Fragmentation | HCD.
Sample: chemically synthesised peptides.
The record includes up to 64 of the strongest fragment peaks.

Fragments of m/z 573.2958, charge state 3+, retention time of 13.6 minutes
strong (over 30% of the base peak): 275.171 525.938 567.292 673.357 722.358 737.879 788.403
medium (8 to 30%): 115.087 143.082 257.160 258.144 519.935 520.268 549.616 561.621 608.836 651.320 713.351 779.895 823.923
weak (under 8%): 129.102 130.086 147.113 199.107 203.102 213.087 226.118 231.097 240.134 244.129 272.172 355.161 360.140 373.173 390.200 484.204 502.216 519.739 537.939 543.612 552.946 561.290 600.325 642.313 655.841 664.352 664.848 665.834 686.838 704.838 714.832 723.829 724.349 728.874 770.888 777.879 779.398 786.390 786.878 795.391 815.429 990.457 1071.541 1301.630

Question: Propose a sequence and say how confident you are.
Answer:
* AATEEASSRSPKIDQK (confidence 99%)

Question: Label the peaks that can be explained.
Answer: y(1) 147.113; y(2) 275.171; y(3) 390.200; y(11)++ 608.836; y(12)++ 673.357; y(13)++ 737.879; y(14)++ 788.403; y(14)+++ 525.938; y(15)++ 823.923; y(15)+++ 549.616; b(2) 143.082; b(3) 244.129; b(4) 373.173; b(5) 502.216; b(10) 990.457; b(13)++ 664.848; b(14)++ 722.358; b(15)++ 786.390; y(1)-H2O 129.102; y(1)-NH3 130.086; y(2)-H2O 257.160; y(2)-NH3 258.144; y(11)-NH3++ 600.325; y(12)-H2O++ 664.352; y(13)-H2O++ 728.874; y(14)-H2O++ 779.398; y(14)-NH3++ 779.895; b(3)-H2O 226.118; b(4)-H2O 355.161; b(5)-H2O 484.204; b(13)-H2O++ 655.841; b(14)-H2O++ 713.351; b(15)-NH3++ 777.879; a(2) 115.087; precursor-H2O+++ 567.292; internal TE-CO 203.102; internal TE-H2O 213.087; internal TE 231.097; internal TEE 360.140